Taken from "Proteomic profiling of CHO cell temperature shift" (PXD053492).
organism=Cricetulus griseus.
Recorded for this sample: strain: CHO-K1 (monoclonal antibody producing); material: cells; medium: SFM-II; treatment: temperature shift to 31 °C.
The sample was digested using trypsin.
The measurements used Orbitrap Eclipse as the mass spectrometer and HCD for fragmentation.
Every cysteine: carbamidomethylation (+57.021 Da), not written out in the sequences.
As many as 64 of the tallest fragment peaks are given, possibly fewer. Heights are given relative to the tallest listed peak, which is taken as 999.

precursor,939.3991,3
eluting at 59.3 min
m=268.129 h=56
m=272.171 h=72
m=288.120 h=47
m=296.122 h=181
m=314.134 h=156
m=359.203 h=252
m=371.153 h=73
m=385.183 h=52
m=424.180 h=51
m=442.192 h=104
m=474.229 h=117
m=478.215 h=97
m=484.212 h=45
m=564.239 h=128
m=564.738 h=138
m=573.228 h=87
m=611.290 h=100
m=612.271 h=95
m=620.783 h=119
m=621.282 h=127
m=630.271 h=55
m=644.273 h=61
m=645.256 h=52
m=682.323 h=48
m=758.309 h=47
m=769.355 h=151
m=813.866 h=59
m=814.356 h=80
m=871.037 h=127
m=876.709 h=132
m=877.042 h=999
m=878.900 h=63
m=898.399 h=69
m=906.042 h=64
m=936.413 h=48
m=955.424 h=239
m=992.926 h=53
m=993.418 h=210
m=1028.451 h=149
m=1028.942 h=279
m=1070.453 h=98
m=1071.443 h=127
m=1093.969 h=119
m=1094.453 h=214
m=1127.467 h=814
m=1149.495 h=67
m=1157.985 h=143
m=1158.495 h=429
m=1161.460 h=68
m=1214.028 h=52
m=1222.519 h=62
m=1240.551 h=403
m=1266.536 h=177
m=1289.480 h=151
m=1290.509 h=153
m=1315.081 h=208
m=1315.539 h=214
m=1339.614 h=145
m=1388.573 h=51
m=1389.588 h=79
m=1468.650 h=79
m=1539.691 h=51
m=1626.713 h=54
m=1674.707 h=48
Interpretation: TSPSEGAMANDESAEVIGDGESAHDSPR
Reliability: almost certain
Runners-up: -
Mods: none
Error: -3.0 ppm
Bond coverage: 21 of 27
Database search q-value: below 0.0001
Protein: GTPase-activating protein and VPS9 domain-containing protein 1 (Gapvd1, A0A8C2QG51)
Organism: Cricetulus griseus
Order not shown by the fragments: T1-S2, P3-S4, G6-A7, N10-E12, P27-R28
Matched peaks: y11 1127.467 | y12 1240.551 | y3 359.203 | y9 955.424 | internal PSE-H2O 296.122 | internal PSE 314.134 | y7 769.355 | y20 2+ 1028.451 | y13 1339.614 | y23 2+ 1157.985 | y11 2+ M+1 564.738 | y26 3+ 876.709 | y11 2+ 564.239 | y12 2+ M+1 621.282 | y12 2+ 620.783 | y21 2+ 1093.969 | y4 474.229 | internal PSEGA 442.192 | y5 611.290 | y10 1070.453 | y9 2+ 478.215 | b7-H2O 612.271 | internal PSEGAM 573.228 | y14 1468.650 | internal PSEG 371.153 | y2 272.171 | y8 898.399 | y23-NH3 2+ 1149.495 | y24 2+ 1222.519 | y16 2+ 813.866 | b3-H2O 268.129 | b7 630.271 | y16 1626.713 | y19 2+ 992.926 | y7 2+ 385.183 | y15 1539.691 | y6 682.323 | internal ESA 288.120